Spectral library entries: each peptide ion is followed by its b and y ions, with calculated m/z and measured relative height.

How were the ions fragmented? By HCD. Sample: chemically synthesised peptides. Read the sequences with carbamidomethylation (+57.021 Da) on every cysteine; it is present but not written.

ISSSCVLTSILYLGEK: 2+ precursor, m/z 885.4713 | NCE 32
<peaks>
147.113 : 100 y1
201.123 : 214 b2
333.177 : 340 y3
375.187 : 31 b4
446.261 : 319 y4
535.218 : 70 b5
609.324 : 398 y5
634.286 : 157 b6
698.381 : 27 y12++
722.408 : 299 y6
747.371 : 25 b7
835.492 : 147 y7
922.524 : 468 y8
1023.572 : 905 y9
1136.656 : 1000 y10
1235.725 : 395 y11
1395.755 : 204 y12
1482.787 : 105 y13
1569.819 : 73 y14
1656.851 : 77 y15
</peaks>

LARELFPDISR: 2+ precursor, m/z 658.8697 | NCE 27
<peaks>
175.119 : 187 y1
185.128 : 32 b2
262.151 : 27 y2
341.230 : 73 b3
375.235 : 1000 y3
470.272 : 59 b4
471.756 : 19 b8++
566.809 : 35 y9++
583.356 : 51 b5
587.315 : 158 y5
602.328 : 33 y10++
730.425 : 121 b6
734.383 : 91 y6
847.467 : 90 y7
942.504 : 881 b8
976.510 : 114 y8
1055.588 : 76 b9
1142.620 : 99 b10
</peaks>

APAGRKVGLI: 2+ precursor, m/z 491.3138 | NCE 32
<peaks>
132.102 : 82 y1
169.097 : 154 b2
240.134 : 25 b3
245.186 : 44 y2
302.207 : 19 y3
340.714 : 26 b7++
369.224 : 22 b8++
407.269 : 43 y8++
425.767 : 97 b9++
455.795 : 1000 y9++
581.352 : 49 b6
680.420 : 66 b7
737.442 : 63 b8
742.493 : 141 y7
813.531 : 400 y8
850.526 : 36 b9
910.583 : 125 y9
</peaks>

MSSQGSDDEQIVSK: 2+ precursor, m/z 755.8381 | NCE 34
<peaks>
147.113 : 521 y1
219.080 : 467 b2
234.145 : 993 y2
333.213 : 605 y3
446.297 : 325 y4
574.356 : 207 y5
703.398 : 223 y6
818.425 : 328 y7
933.452 : 307 y8
1020.484 : 265 y9
1077.506 : 1000 y10
1292.596 : 230 y12
</peaks>

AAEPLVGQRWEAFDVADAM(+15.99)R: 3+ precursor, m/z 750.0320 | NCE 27
<peaks>
143.081 : 378 b2
175.119 : 16 y1
272.124 : 180 b3
290.131 : 10 y5++
339.666 : 17 y6++
369.177 : 27 b4
393.191 : 140 y3
470.713 : 33 y8++
482.261 : 67 b5
508.218 : 107 y4
579.255 : 274 y5
581.329 : 113 b6
619.320 : 30 b11++
654.838 : 29 b12++
678.324 : 168 y6
728.373 : 44 b13++
741.843 : 63 y12++
785.886 : 39 b14++
793.351 : 188 y7
805.873 : 46 y13++
834.383 : 683 y14++
883.918 : 452 y15++
940.460 : 235 y16++
988.986 : 1000 y17++
1011.456 : 78 y9
1053.507 : 82 y18++
1089.026 : 16 y19++
1140.499 : 22 y10
1237.632 : 15 b11
1308.670 : 16 b12
</peaks>

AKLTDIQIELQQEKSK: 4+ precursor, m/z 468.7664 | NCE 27
<peaks>
147.113 : 72 y1
200.139 : 117 b2
234.145 : 86 y2
265.153 : 34 b5++
310.174 : 12 y5++
313.223 : 43 b3
321.695 : 36 b6++
362.240 : 59 y3
368.208 : 36 y9+++
374.203 : 52 y6++
385.724 : 59 b7++
414.271 : 44 b4
430.745 : 292 y7++
442.266 : 12 b8++
448.589 : 15 y11+++
491.282 : 60 y4
495.267 : 549 y8++
506.787 : 32 b9++
529.298 : 773 b5
551.809 : 1000 y9++
558.309 : 9 y14+++
563.329 : 14 b10++
615.838 : 190 y10++
619.341 : 154 y5
642.382 : 289 b6
672.380 : 15 y11++
729.894 : 25 y12++
747.400 : 141 y6
770.441 : 172 b7
780.417 : 28 y13++
860.484 : 189 y7
989.526 : 91 y8
</peaks>

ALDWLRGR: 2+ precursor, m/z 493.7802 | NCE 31
<peaks>
175.119 : 71 y1
185.128 : 134 b2
232.140 : 49 y2
300.155 : 68 b3
344.206 : 1000 y5++
401.720 : 144 y6++
458.262 : 64 y7++
486.235 : 12 b4
687.405 : 33 y5
755.420 : 31 b6
802.432 : 54 y6
</peaks>

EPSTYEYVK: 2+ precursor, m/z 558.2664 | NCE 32
<peaks>
147.113 : 666 y1
227.103 : 35 b2
246.181 : 444 y2
314.135 : 5 b3
401.703 : 45 y6++
409.245 : 571 y3
415.182 : 2 b4
445.219 : 7 y7++
493.745 : 195 y8++
538.287 : 696 y4
578.246 : 14 b5
701.350 : 1000 y5
707.288 : 21 b6
802.398 : 320 y6
870.352 : 3 b7
889.430 : 652 y7
986.483 : 16 y8
</peaks>

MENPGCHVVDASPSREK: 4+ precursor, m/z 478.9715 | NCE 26
<peaks>
147.113 : 85 y1
261.090 : 366 b2
308.674 : 274 y5++
352.190 : 57 y6++
363.196 : 97 y10+++
375.133 : 99 b3
387.709 : 201 y7++
445.222 : 70 y8++
481.233 : 86 y13+++
494.757 : 87 y9++
513.584 : 1000 y14+++
519.289 : 59 y4
544.291 : 64 y10++
551.599 : 446 y15+++
594.613 : 70 y16+++
605.753 : 51 b11++
612.820 : 82 y11++
616.341 : 513 y5
692.836 : 31 y12++
703.373 : 98 y6
721.346 : 132 y13++
769.873 : 415 y14++
774.410 : 68 y7
889.437 : 107 y8
988.506 : 20 y9
</peaks>

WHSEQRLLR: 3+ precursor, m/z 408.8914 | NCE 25
<peaks>
175.119 : 50 y1
201.147 : 2 y3++
279.198 : 3 y4++
288.203 : 14 y2
324.146 : 228 b2
343.227 : 396 y5++
401.287 : 28 y3
407.748 : 38 y6++
411.178 : 10 b3
412.694 : 4 b6++
451.264 : 1000 y7++
469.236 : 3 b7++
519.794 : 763 y8++
525.778 : 6 b8++
540.220 : 21 b4
685.447 : 2 y5
</peaks>

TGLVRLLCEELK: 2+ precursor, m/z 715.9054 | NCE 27
<peaks>
147.113 : 506 y1
159.076 : 12 b2
260.197 : 755 y2
272.160 : 90 b3
371.229 : 145 b4
389.239 : 138 y3
457.268 : 15 b8++
518.282 : 100 y4
521.789 : 108 b9++
527.330 : 87 b5
580.329 : 12 y9++
586.311 : 354 b10++
636.871 : 42 y10++
640.414 : 62 b6
642.853 : 45 b11++
665.382 : 16 y11++
678.313 : 154 y5
753.498 : 316 b7
791.397 : 74 y6
904.481 : 61 y7
913.529 : 100 b8
1042.571 : 260 b9
1060.582 : 54 y8
1171.614 : 1000 b10
1284.698 : 488 b11
</peaks>

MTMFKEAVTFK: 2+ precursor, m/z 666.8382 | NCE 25
<peaks>
147.113 : 282 y1
233.095 : 383 b2
294.181 : 312 y2
364.136 : 240 b3
395.229 : 297 y3
411.740 : 41 y7++
485.274 : 113 y8++
494.297 : 82 y4
511.204 : 133 b4
520.251 : 26 b9++
550.794 : 1000 y9++
565.334 : 171 y5
601.318 : 777 y10++
639.299 : 57 b5
694.377 : 503 y6
768.342 : 118 b6
822.472 : 557 y7
839.379 : 119 b7
938.447 : 211 b8
969.540 : 628 y8
1039.495 : 202 b9
1100.581 : 411 y9
1186.563 : 122 b10
1201.629 : 162 y10
</peaks>